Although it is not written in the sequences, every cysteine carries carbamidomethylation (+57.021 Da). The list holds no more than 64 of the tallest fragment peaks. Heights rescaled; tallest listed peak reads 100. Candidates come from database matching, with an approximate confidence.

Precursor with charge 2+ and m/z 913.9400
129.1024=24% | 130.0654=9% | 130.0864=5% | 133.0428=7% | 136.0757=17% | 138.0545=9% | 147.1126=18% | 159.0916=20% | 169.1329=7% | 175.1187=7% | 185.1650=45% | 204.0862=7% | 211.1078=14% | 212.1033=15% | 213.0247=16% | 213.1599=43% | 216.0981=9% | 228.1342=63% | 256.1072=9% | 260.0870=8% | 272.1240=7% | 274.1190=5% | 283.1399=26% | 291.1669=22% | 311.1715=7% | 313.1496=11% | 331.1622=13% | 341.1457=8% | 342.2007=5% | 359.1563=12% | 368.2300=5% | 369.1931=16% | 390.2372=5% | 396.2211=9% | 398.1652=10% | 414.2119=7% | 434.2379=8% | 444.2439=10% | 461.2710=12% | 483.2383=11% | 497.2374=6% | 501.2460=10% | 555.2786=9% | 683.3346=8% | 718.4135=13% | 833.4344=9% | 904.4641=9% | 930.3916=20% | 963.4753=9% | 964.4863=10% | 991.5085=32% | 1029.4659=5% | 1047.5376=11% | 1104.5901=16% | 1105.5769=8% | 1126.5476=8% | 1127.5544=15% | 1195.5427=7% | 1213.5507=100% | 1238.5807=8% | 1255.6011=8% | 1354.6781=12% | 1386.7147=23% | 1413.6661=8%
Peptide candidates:
1. VQWSLPSVSCQSFSSK: very strong
Explained intensity: 36%; Residues whose order the peaks leave open: V1-Q2, P6-S7, S9-C10, S12-S15
Peak annotations: y11 = 1213.5507, b2 = 228.1342, y1-H2O = 129.1024, imm(W) = 159.0916, y8 = 930.3916, y1 = 147.1126, b2-NH3 = 211.1078, b4-H2O = 483.2383, b4 = 501.2460, y5 = 555.2786, y13 = 1413.6661, y6 = 683.3346, b3 = 414.2119, y11-H2O = 1195.5427, imm(C(cam)) = 133.0428, y1-NH3 = 130.0864, y9 = 1029.4659
Looks chimeric with: VLLDPNALSADGTVAVSGK, 2+, precursor 914.00. Ions: b2 = 213.1599, y3 = 291.1669, y4 = 390.2372, y5 = 461.2710, y8 = 718.4135, y9 = 833.4344, y11 = 991.5085, y12 = 1104.5901, y15 = 1386.7147

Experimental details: Source species: Dreissena polymorpha. Proteins were proteolysed with trypsin. Instrument: Q Exactive HF.